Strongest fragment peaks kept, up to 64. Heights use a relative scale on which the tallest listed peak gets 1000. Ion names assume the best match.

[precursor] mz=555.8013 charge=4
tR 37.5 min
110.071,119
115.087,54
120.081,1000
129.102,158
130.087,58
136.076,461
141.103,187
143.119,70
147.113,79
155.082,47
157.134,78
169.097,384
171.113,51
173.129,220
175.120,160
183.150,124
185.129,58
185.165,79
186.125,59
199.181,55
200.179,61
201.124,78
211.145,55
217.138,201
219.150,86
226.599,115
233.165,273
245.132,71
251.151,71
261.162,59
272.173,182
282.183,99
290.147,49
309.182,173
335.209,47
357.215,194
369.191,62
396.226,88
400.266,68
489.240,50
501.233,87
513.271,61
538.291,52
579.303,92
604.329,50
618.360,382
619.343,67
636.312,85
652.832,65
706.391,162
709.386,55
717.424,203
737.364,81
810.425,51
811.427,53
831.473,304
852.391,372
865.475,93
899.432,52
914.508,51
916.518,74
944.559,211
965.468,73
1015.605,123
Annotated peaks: Imm-H at 110.071; Imm-F at 120.081; a2 at 173.129; y1 at 175.120; b2 at 201.124; y2 at 272.173; y3 at 400.266; y9-17^2+ at 513.271; y10^2+ at 579.303; y11^2+ at 652.832; b7 at 706.391; y12^2+ at 709.386; y8 at 914.508; b9 at 916.518
Possible sequences:
1) TVLHPTGPLFDQDSQALKPR [0.90]
Mods: none; Chemical formula: C99H158N28O30; Calculated monoisotopic mass: 2219.1699 Da; Matched intensity: 28%; Measured neutral mass: 2219.176 Da; Order not fixed by the main ion series: T1-V2, L3-G7, D11-Q12, D13-L17

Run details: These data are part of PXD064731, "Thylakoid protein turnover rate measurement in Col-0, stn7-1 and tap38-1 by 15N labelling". Sample origin: Arabidopsis thaliana. Sample conditions: strain: Col-0; genotype: wild type; treatment: 15N metabolic labelling. The proteins had been digested by trypsin. Run on Orbitrap Exploris 240, fragmented with HCD.